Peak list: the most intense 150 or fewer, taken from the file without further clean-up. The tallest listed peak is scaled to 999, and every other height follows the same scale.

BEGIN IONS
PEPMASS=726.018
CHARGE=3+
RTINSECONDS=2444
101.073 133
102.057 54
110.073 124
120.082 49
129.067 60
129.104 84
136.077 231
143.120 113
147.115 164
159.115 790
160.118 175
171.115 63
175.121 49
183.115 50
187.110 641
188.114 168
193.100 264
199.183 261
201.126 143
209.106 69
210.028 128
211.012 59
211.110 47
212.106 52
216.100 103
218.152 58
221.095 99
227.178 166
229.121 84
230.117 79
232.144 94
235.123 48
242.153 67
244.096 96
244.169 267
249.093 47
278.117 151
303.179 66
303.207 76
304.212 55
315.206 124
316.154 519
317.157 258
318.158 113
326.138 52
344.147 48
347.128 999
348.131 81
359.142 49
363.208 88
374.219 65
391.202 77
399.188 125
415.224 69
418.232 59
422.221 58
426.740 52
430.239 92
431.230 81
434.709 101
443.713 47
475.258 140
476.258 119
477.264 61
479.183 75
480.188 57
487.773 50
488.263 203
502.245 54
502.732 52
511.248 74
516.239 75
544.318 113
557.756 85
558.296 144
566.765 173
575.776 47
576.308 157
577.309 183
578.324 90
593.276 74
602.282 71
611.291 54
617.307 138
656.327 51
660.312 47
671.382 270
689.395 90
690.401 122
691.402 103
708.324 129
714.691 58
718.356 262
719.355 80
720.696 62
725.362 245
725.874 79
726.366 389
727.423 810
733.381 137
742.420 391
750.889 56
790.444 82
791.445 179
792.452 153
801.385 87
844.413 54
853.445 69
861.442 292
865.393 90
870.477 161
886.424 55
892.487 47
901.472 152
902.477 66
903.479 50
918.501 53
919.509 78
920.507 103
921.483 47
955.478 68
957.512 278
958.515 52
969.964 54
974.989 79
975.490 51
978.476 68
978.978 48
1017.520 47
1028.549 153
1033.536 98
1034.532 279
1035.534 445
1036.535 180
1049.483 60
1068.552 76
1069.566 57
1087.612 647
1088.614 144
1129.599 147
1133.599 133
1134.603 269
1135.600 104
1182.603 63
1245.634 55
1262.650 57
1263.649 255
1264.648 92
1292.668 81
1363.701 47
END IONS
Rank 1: GYGILAHQDLNEM(+15.99)TENAAGR
How sure: fairly confident
PTMs: oxidation on M13
Formula: C90H142N28O33S
Calculated monoisotopic mass: 2175.0015 Da
Explained intensity: 14%
Protein match: Cysteine--tRNA ligase (cysS, A0AB35FZW8)
Protein positions: 150-169
Taxon: Leuconostoc gelidum
Neutral mass: 2175.032 Da
Residues the ladder does not order: G1-Y2, L5-D9
Peak identities:
ion	m/z
imm(Q)	101.073
imm(E)	102.057
imm(H)	110.073
imm(Y)	136.077
y1	175.121
a2	193.100
b2	221.095
y2	232.144
b3	278.117
y3	303.179
a4	363.208
y4	374.219
b4	391.202
y5	488.263
y11-18(2+)	602.282
y11(2+)	611.291
y6	617.307
b12(2+)	656.327
y7	718.356
y7 13C	719.355
y8	865.393
b9	955.478
y18-17(2+)	969.964
y18(2+)	978.476
y18(2+) 13C	978.978
b10	1068.552
b11	1182.603
Probable second peptide in the scan: AGTM(+15.99)TTVHAYTASQALQDAPK/3 at m/z 726.70, with b2 129.067, y1 147.115, b3 230.117, y2 244.169, y3 315.206, y5 558.296, y6 671.382, y7 742.420, y8 870.477, b9 886.424, y9 957.512, y10 1028.549, b10 1049.483, y11 1129.599, y12 1292.668, y13 1363.701

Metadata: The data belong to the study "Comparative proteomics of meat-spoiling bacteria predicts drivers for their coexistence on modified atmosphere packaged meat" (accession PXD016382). The sample: material: bacterial cells; medium: meat simulation medium; time: exponential growth phase. Digestion: trypsin. Spectra from Q Exactive HF-X, fragmentation method HCD.